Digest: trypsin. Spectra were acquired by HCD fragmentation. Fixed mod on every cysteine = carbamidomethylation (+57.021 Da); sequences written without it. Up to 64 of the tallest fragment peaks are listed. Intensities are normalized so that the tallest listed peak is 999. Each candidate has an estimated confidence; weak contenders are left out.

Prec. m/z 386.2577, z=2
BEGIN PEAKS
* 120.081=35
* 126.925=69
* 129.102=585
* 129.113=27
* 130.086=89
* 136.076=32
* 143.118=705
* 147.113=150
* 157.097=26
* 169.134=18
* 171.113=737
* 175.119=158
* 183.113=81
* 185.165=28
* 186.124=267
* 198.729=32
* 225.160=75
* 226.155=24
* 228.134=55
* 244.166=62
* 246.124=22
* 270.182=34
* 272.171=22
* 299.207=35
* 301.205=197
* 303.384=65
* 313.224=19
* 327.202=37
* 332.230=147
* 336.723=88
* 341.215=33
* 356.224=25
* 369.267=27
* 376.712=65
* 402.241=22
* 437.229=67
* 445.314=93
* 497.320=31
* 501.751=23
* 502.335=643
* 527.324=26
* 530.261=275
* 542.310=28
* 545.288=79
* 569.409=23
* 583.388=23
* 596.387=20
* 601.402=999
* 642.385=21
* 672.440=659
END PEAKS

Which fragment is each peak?
y_1-H2O (129.102), y_1-NH3 (130.086), a_2 (143.118), y_1 (147.113), internal VG (157.097), b_2 (171.113), internal GK (186.124), internal AVG (228.134), b_3 (270.182), a_4 (299.207), y_6++ (301.205), b_4 (327.202), y_3 (332.230), y_7++ (336.723), internal AVGI (341.215), y_4 (445.314), y_5 (502.335), y_6 (601.402), y_7 (672.440)

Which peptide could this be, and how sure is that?
1. VAVGIGKK (very high, 99%)

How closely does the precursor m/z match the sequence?
Compared with the calculated m/z (386.2580), the error amounts to -0.7 ppm.

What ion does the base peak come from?
The ion at m/z 601.402 is y_6, corresponding to the last 6 residues (VGIGKK), charge 1+.

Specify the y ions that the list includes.
y1, y3, y4, y5, y6 and y7.

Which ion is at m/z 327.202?
The ion at m/z 327.202 is b_4, corresponding to the first 4 residues (VAVG), charge 1+.